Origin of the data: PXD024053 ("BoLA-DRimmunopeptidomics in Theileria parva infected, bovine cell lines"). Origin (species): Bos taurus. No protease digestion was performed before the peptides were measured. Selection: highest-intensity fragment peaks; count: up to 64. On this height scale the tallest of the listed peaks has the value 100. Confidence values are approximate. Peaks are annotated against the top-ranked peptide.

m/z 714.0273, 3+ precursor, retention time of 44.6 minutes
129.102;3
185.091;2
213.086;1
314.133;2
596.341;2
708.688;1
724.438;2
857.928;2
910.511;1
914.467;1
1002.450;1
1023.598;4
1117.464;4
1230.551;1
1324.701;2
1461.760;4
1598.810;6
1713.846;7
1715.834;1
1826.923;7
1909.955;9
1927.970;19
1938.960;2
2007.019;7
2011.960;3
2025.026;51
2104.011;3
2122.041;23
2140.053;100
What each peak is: 596.34 = y5 | 724.44 = y6 | 910.51 = y7 | 1023.60 = y8 | 1324.70 = y10 | 1461.76 = y11 | 1598.81 = y12 | 1713.85 = y13 | 1826.92 = y14 | 1927.97 = y15 | 2025.03 = y16 | 213.09 = b2 | 314.13 = b3 | 1002.45 = b8 | 1117.46 = b9 | 1230.55 = b10 | 129.10 = y1-H2O | 1909.96 = y15-H2O | 2007.02 = y16-H2O | 185.09 = a2 | 2140.05 = prec
Suggested sequence: DPTLDHHWDLWKKTYGK
Certainty: confident
Calculated mass: 2139.0538 Da
Mass error: +2.9 ppm
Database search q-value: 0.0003
Measured neutral mass: 2139.060 Da
Order not shown by the fragments: K13-K17